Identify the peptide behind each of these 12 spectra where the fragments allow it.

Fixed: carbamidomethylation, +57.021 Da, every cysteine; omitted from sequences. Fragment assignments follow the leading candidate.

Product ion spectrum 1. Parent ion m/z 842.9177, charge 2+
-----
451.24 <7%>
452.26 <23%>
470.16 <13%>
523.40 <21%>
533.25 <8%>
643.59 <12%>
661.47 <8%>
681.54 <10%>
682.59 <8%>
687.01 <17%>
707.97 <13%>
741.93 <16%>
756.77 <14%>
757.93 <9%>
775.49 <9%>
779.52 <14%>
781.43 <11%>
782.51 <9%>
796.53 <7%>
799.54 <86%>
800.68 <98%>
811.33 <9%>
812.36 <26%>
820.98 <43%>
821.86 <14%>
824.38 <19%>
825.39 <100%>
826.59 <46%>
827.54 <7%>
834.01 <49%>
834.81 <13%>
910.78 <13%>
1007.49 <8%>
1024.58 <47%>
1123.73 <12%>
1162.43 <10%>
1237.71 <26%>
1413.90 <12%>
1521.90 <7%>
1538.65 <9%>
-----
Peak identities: 523.40 -> y4+, 796.53 -> y6+ +CI, 1024.58 -> y8+ +NN, 1123.73 -> y9+ +V, 1237.71 -> y10+ +N, 741.93 -> y12++ +NM, 661.47 -> b6+, 775.49 -> b7+ +N, 1162.43 -> b10+ +NCI, 779.52 -> y6-NH3+, 1007.49 -> y8-NH3+, 834.01 -> precursor-H2O++
Best candidate: TTNMNVNNCIWALK[Label:13C(6)]
Est. probability: 99%

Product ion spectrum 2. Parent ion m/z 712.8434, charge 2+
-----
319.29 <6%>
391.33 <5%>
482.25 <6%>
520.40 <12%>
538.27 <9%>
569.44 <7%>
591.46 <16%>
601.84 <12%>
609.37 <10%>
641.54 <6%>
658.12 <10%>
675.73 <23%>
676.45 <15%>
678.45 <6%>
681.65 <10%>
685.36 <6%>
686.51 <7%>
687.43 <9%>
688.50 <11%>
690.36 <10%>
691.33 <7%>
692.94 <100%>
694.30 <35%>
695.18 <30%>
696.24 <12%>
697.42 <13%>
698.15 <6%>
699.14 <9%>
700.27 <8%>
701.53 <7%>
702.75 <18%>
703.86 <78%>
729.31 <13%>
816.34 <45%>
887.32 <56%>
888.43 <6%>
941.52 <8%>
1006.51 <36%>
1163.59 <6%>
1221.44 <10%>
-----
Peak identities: -
Best candidate: unknown

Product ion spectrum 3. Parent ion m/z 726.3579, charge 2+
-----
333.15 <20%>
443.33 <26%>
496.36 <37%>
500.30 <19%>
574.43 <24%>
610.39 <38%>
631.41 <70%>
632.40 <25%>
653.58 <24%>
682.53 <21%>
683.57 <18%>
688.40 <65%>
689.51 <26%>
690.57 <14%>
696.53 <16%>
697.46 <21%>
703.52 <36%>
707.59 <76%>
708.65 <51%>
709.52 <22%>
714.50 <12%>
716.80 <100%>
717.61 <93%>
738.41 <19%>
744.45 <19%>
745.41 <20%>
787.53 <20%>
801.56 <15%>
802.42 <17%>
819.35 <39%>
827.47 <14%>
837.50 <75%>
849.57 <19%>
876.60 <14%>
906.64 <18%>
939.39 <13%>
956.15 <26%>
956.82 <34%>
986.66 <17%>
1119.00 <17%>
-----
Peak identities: -
Best candidate: no peptide assigned

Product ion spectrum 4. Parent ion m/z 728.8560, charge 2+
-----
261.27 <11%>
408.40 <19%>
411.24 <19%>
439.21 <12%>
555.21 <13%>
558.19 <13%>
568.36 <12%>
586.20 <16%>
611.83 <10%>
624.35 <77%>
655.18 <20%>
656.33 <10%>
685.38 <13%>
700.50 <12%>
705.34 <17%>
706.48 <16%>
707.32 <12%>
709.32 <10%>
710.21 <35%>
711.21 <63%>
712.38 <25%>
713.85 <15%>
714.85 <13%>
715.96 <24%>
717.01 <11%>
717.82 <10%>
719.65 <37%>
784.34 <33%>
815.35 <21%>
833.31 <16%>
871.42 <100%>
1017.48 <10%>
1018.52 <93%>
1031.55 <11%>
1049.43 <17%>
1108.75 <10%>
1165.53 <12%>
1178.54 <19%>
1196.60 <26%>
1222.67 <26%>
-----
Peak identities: 624.35 -> y5+, 784.34 -> y6+ +C, 871.42 -> y7+ +S, 1018.52 -> y8+ +F, 1165.53 -> y9+ +F, 1222.67 -> y10+ +G, 611.83 -> y10++, 439.21 -> b4+, 586.20 -> b5+ +F, 833.31 -> b7+ +SC, 568.36 -> b5-H2O+, 815.35 -> b7-H2O+, 411.24 -> a4+, 558.19 -> a5+, 655.18 -> b6-H2O+ or y11++, 719.65 -> precursor-H2O++
Best candidate: FSGFFSCPLFNK[Label:13C(6)]
Est. probability: 99%

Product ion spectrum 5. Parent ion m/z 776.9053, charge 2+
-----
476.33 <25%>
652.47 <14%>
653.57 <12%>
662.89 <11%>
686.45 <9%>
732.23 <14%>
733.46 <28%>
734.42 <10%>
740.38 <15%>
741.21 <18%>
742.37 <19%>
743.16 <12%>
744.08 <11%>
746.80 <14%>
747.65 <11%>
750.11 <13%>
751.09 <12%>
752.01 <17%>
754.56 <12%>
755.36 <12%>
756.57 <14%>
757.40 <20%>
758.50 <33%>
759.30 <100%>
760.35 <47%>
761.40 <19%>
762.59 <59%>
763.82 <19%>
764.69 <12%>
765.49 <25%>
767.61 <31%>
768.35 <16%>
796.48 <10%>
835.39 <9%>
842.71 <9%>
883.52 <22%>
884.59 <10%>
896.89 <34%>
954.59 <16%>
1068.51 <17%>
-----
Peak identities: 796.48 -> y7+, 883.52 -> y8+ +S, 954.59 -> y9+ +A, 1068.51 -> y10+ +N, 662.89 -> y13++ +ANA, 757.40 -> b8+, 740.38 -> b8-NH3+, 767.61 -> precursor-H2O++, 884.59 -> y8+ 13C
Best candidate: EVANANASNSLSITR[Label:13C(6)]
Est. probability: 85%

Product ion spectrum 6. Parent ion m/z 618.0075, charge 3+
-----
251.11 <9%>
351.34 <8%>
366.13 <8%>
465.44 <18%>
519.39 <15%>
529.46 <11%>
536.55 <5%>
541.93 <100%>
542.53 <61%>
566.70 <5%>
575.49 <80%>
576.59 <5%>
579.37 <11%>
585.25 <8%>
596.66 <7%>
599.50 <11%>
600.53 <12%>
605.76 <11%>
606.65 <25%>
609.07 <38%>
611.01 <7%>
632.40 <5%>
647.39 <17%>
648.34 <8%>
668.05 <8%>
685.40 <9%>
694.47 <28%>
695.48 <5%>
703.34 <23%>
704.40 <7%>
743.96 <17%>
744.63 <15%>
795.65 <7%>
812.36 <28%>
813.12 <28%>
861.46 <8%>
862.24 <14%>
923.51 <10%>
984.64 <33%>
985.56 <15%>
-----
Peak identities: 519.39 -> y5+, 632.40 -> y6+ +I, 795.65 -> y7+ +Y, 923.51 -> y8+ +Q, 575.49 -> y10++ +PE, 694.47 -> y12++ +TH, 743.96 -> y13++ +V, 812.36 -> y14++ +H, 541.93 -> y14+++, 585.25 -> y15+++ +E, 366.13 -> b3+ +VEH, 703.34 -> b6+ +VTH, 529.46 -> b9++ +PEQ, 611.01 -> b10++ +Y, 465.44 -> b8++ or b4+, 685.40 -> b6-H2O+ or y12-H2O++, 704.40 -> b6+ 13C
Best candidate: VEHVTHPEQYIPGVLK[Label:13C(6)]
Est. probability: 99%

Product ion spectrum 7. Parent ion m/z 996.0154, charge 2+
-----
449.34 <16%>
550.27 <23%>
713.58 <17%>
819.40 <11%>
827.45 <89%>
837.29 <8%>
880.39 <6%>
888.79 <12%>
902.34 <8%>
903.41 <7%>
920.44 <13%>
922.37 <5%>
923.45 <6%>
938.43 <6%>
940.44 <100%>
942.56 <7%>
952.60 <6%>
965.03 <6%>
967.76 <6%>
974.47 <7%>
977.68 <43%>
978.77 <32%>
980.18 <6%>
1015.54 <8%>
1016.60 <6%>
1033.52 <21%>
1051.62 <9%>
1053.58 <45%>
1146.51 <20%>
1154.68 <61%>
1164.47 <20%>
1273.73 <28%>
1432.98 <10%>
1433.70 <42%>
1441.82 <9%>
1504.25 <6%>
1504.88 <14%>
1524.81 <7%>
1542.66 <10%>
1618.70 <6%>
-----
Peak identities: 1273.73 -> y11+, 1433.70 -> y12+ +C, 1504.88 -> y13+ +A, 1618.70 -> y14+ +N, 888.79 -> y16++ +AS
Best candidate: ITASNACLTIINYTSNTK[Label:13C(6)]
Est. probability: 70%

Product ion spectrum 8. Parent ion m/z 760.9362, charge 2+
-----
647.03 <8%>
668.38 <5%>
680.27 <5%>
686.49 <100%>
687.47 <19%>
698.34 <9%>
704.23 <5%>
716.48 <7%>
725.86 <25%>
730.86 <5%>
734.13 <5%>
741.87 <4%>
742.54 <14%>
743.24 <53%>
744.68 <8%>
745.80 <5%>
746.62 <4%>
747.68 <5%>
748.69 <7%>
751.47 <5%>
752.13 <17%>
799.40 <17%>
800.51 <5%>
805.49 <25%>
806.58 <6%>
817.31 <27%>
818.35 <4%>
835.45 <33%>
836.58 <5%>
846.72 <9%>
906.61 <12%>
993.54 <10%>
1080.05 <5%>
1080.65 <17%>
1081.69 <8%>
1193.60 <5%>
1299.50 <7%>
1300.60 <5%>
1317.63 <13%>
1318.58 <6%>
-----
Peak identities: 805.49 -> y8+, 906.61 -> y9+ +T, 993.54 -> y10+ +S, 1080.65 -> y11+ +S, 647.03 -> y13++ +VI, 716.48 -> b7+, 698.34 -> b7-H2O+, 752.13 -> precursor-H2O++, 806.58 -> y8+ 13C, 1081.69 -> y11+ 13C
Best candidate: VEVISSTLPNTGIGK[Label:13C(6)]
Est. probability: 90%

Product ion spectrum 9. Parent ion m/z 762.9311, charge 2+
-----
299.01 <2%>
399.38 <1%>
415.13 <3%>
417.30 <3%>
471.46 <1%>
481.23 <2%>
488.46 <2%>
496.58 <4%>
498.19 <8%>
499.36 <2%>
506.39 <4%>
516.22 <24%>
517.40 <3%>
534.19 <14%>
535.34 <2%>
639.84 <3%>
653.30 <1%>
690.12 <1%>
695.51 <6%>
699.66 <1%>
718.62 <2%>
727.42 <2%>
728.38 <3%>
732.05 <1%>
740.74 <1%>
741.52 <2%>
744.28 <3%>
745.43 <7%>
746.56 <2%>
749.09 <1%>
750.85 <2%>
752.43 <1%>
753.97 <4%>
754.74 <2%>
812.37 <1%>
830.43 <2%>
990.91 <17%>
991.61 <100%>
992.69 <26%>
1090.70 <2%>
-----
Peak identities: 695.51 -> y6+, 991.61 -> y9+ +PQA, 496.58 -> y9++, 639.84 -> y12++ +TSV, 534.19 -> b5+, 830.43 -> b8+ +PQA, 417.30 -> b4-H2O+, 516.22 -> b5-H2O+, 506.39 -> a5+, 753.97 -> precursor-H2O++, 517.40 -> b5-H2O+ 13C, 535.34 -> b5+ 13C, 992.69 -> y9+ 13C
Best candidate: FVTSVPQAPLQGFK[Label:13C(6)]
Est. probability: 85%

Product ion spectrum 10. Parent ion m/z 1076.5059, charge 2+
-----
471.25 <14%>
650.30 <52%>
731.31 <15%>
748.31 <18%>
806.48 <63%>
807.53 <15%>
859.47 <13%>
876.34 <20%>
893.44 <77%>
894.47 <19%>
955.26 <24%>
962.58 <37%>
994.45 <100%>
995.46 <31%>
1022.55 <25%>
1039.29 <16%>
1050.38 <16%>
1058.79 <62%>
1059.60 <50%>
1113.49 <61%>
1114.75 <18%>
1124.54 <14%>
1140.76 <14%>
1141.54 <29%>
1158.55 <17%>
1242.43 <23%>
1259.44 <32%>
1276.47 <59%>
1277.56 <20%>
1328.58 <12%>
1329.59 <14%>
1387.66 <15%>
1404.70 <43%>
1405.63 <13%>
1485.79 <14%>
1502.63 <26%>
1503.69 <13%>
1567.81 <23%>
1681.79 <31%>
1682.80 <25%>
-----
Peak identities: 1113.49 -> y11+, 1276.47 -> y12+ +Y, 1404.70 -> y13+ +Q, 1567.81 -> y14+ +Y, 1681.79 -> y15+ +N, 955.26 -> y17++ +QV, 471.25 -> b4+, 748.31 -> b6+ +NY, 876.34 -> b7+ +Q, 1039.29 -> b8+ +Y, 1387.66 -> y13-NH3+, 731.31 -> b6-NH3+, 859.47 -> b7-NH3+, 1022.55 -> b8-NH3+, 1124.54 -> a9+, 1277.56 -> y12+ 13C, 1405.63 -> y13+ 13C, 1682.80 -> y15+ 13C
Best candidate: NEQVNYQYLTSGVNNSMGK[Label:13C(6)]
Est. probability: 90%

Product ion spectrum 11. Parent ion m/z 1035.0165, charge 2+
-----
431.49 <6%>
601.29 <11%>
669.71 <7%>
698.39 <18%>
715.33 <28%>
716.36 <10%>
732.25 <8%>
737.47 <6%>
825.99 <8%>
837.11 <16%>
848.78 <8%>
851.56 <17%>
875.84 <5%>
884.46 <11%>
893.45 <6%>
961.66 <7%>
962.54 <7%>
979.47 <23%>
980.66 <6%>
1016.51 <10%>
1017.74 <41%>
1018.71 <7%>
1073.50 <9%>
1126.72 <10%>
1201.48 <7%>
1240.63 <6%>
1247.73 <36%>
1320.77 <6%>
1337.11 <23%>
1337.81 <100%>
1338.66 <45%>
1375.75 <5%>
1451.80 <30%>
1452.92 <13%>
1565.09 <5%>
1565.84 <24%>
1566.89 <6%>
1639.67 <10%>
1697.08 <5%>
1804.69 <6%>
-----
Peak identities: 737.47 -> y6+, 851.56 -> y7+ +N, 979.47 -> y8+ +Q, 1126.72 -> y9+ +F, 1240.63 -> y10+ +N, 1337.81 -> y11+ +P, 669.71 -> y11++, 1451.80 -> y12+ +N, 1565.84 -> y13+ +N, 1697.08 -> y14+ +M, 848.78 -> y14++, 884.46 -> y15++ +A, 732.25 -> b7+, 961.66 -> y8-H2O+, 962.54 -> y8-NH3+, 1320.77 -> y11-NH3+, 601.29 -> b6-NH3+, 715.33 -> b7-NH3+, 1073.50 -> b10-NH3+, 1201.48 -> b11-NH3+, 716.36 -> b7-NH3+ 13C, 980.66 -> y8+ 13C, 1338.66 -> y11+ 13C, 1452.92 -> y12+ 13C, 1566.89 -> y13+ 13C
Best candidate: MGIAMNNPNFQNEQTILK[Label:13C(6)]
Est. probability: 99%

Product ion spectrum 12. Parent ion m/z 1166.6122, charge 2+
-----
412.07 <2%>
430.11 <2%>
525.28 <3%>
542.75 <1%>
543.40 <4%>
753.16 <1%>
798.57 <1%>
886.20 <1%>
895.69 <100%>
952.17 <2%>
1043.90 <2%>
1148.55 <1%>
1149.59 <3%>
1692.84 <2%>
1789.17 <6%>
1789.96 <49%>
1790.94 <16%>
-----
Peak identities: 1692.84 -> y16+, 1789.96 -> y17+ +P, 895.69 -> y17++, 430.11 -> b5+, 543.40 -> b6+ +I, 1790.94 -> b19+
Best candidate: SSAIAIPPPSPASSTNTPNLFEK[Label:13C(6)]
Est. probability: 90%

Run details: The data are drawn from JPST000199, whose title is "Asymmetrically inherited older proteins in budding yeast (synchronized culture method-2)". Sampled organism(s): Saccharomyces cerevisiae. The study seeks yeast proteins whose older copies are preferentially retained by mother cells at division, which may contribute to replicative aging. Virgin G1 cells were grown through one synchronized cycle while newly synthesized proteins were labelled with stable-isotope amino acids; mother and daughter cells were then separated and their proteomes analysed in three datasets, each fractionated. Proteolytic enzyme: trypsin. MS instrument: LTQ Orbitrap. Fragment tolerance: 0.5 m/z.